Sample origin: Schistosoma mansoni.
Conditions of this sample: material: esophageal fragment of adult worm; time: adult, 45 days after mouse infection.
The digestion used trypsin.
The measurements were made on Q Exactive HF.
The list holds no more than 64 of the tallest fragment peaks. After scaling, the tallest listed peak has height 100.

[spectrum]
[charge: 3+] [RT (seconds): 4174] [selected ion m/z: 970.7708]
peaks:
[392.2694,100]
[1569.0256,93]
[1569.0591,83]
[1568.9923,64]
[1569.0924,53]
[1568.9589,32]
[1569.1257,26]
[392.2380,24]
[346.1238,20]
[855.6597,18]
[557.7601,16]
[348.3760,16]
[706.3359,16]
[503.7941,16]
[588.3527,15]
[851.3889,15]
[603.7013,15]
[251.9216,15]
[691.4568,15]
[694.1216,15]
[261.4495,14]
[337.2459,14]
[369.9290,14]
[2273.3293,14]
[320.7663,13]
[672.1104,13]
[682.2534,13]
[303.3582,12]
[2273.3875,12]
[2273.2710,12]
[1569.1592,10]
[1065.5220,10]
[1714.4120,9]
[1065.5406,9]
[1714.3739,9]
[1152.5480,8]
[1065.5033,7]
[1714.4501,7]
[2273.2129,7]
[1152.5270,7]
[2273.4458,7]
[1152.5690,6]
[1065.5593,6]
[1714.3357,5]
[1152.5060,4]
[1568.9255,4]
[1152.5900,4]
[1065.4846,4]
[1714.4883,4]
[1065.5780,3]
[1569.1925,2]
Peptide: FC(+57.02)TESGEYVSEEVLQSTLNTM(+15.99)DINK - possible
Peak labels: 851.3889: y7, 1065.5220: y9, 1152.5480: y10, 682.2534: b6